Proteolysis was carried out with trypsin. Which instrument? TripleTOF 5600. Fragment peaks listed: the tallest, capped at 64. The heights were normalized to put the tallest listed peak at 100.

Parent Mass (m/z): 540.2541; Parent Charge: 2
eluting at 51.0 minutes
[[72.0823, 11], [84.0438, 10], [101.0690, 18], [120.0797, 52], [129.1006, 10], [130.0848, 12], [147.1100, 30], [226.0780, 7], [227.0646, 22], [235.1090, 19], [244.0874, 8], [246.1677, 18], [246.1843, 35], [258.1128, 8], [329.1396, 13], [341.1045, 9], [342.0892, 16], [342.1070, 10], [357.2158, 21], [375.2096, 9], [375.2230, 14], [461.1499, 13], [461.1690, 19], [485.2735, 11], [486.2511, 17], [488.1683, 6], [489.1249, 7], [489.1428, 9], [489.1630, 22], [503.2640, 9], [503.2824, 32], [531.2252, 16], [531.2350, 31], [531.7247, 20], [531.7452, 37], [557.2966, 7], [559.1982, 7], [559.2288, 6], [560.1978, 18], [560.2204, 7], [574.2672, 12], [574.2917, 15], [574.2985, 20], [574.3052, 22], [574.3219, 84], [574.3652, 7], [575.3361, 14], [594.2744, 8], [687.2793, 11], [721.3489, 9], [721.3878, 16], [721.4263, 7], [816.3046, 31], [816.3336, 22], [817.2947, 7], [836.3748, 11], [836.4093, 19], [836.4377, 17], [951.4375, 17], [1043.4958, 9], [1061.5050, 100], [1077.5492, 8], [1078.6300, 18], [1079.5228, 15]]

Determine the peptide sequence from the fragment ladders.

The neutral mass calculated from the precursor m/z 540.2541 and charge 2+ is 1078.494 Da.

y series, read from the C-terminus, beginning at water plus a proton (19.018):
y1 147.1100: +128.0922 = K
y2 246.1843: +99.0743 = V
y3 375.2230: +129.0387 = E
y4 503.2824: +128.0594 = Q
y5 574.3219: +71.0395 = A
y6 721.3878: +147.0659 = F
y7 836.4093: +115.0215 = D
y8 951.4375: +115.0282 = D
Going from the last y ion to the whole peptide (MH+): 128.06 = Q

Matched peptide: QDDFAQEVK. Calculated mass: 1078.493 Da.

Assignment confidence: 0.99
Peaks accounted for: 147.1100 is y1; 246.1843 is y2; 375.2230 is y3; 503.2824 is y4; 574.3219 is y5; 721.3878 is y6; 836.4093 is y7; 951.4375 is y8; 244.0874 is b2; 129.1006 is y1-H2O; 130.0848 is y1-NH3; 357.2158 is y3-H2O; 485.2735 is y4-H2O; 486.2511 is y4-NH3; 557.2966 is y5-NH3; 226.0780 is b2-H2O; 227.0646 is b2-NH3; 341.1045 is b3-H2O; 342.0892 is b3-NH3; 488.1683 is b4-H2O; 489.1630 is b4-NH3; 559.2288 is b5-H2O; 560.1978 is b5-NH3; 687.2793 is b6-H2O; 816.3046 is b7-H2O; 817.2947 is b7-NH3; 101.0690 is a1; 531.2350 is p-H2O++; 531.7452 is p-NH3++; 258.1128 is internal-QE; 329.1396 is internal-AQE; 72.0823 is imm. V; 84.0438 is imm. E-H2O; 120.0797 is imm. F